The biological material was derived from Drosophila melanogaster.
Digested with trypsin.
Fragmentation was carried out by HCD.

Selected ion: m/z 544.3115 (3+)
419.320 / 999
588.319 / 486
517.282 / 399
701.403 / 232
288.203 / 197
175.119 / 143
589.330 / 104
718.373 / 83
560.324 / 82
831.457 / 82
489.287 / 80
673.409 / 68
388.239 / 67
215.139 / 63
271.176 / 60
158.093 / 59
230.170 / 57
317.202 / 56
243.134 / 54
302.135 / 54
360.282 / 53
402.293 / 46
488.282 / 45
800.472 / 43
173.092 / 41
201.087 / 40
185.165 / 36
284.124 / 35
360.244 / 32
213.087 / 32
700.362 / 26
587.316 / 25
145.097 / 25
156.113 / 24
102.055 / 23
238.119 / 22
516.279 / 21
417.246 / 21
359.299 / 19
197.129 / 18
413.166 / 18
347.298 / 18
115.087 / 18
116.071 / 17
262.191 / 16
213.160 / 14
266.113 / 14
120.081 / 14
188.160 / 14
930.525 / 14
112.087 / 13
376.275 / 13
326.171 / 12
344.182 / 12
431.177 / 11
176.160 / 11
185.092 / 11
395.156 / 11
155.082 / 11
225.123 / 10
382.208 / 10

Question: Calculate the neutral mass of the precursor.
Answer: 1629.913 Da, found by subtracting 1.00728 from the m/z and multiplying the difference by 3.

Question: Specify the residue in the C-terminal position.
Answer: R (arginine).

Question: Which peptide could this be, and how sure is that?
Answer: [TMT6plex]-SAEALVLETAEIR
Match probability: 99%

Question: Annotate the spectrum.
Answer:
imm. E 102.055
imm. R-17 112.087
int(TA-28) 145.097
int(TA-18) 155.082
y1-17 158.093
int(TA) 173.092
y1 175.119
int(LV-28) 185.165
int(AE) 201.087
int(LV) 213.160
int(LE-28) 215.139
int(LE-18) 225.123
cleaved tag 230.170
int(LE) 243.134
y2-17 271.176
int(ETA-18) 284.124
y2 288.203
int(ETA) 302.135
b1 317.202
int(LET-18) 326.171
int(LET) 344.182
a2 360.244
b2 388.239
y3 417.246
int(ETAE) 431.177
y4 488.282
a3 489.287
b3 517.282
a4 560.324
b4 588.319
y5 589.330
a5 673.409
y6-18 700.362
b5 701.403
y6 718.373
b6 800.472
y7 831.457
y8 930.525

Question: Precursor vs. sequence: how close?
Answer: The m/z calculates to 544.3120, so the error is -0.8 ppm.

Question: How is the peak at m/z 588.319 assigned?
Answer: The signal at m/z 588.319 corresponds to b4, namely the first 4 residues (SAEA), charge 1+.

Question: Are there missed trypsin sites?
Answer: Count: 0.

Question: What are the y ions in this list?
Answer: y1, y2, y3, y4, y5, y6, y7 and y8.